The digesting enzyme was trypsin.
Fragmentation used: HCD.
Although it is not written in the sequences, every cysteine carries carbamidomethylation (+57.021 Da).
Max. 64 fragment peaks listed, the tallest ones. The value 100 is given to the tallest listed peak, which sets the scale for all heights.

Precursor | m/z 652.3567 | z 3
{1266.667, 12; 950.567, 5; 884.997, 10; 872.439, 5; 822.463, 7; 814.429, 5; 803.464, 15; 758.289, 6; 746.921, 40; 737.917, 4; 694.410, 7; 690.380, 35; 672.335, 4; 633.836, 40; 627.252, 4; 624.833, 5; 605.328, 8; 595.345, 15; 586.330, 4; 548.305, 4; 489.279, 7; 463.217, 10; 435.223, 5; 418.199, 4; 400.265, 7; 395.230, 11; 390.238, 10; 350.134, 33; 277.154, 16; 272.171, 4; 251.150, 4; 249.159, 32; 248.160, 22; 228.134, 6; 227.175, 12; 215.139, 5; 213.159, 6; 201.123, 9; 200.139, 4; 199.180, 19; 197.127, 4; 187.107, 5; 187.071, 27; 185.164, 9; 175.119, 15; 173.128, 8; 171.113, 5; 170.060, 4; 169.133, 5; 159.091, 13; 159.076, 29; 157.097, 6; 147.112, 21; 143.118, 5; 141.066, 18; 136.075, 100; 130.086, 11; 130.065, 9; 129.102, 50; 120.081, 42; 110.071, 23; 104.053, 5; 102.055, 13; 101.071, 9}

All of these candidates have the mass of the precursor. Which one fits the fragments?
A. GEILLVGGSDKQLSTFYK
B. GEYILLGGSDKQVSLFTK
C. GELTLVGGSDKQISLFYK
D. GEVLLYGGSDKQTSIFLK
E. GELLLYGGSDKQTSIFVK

GEYILLGGSDKQVSLFTK, choice B. Matching the b and y ions to the spectrum gives 3 for A, 17 for B, 4 for C, 3 for D and 10 for E.

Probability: 0.99
Annotated peaks:
| m/z | ion |
|---|---|
| 101.071 | Imm-Q |
| 102.055 | Imm-E |
| 120.081 | Imm-F |
| 129.102 | y1-H2O+ |
| 130.086 | y1-NH3+ |
| 136.075 | Imm-Y |
| 143.118 | int(LG-CO) |
| 147.112 | y1+ |
| 159.076 | a2+ |
| 171.113 | int(LG) |
| 173.128 | int(SL-CO) |
| 187.071 | b2+ |
| 187.107 | int(VS) |
| 199.180 | int(IL-CO) |
| 200.139 | int(QV-CO) |
| 201.123 | int(SL) |
| 227.175 | int(IL) |
| 228.134 | int(QV) |
| 248.160 | y2+ |
| 249.159 | int(YI-CO) |
| 277.154 | int(YI) |
| 350.134 | b3+ |
| 390.238 | int(YIL) |
| 395.230 | y3+ |
| 435.223 | a4+ |
| 463.217 | b4+ |
| 595.345 | y5+ |
| 605.328 | y11++ |
| 624.833 | y12-H2O++ |
| 633.836 | y12++ |
| 690.380 | y13++ |
| 694.410 | y6+ |
| 737.917 | y14-H2O++ |
| 746.921 | y14++ |
| 803.464 | y15++ |
| 822.463 | y7+ |
| 884.997 | y16++ |
| 950.567 | y8+ |
| 1266.667 | y12+ |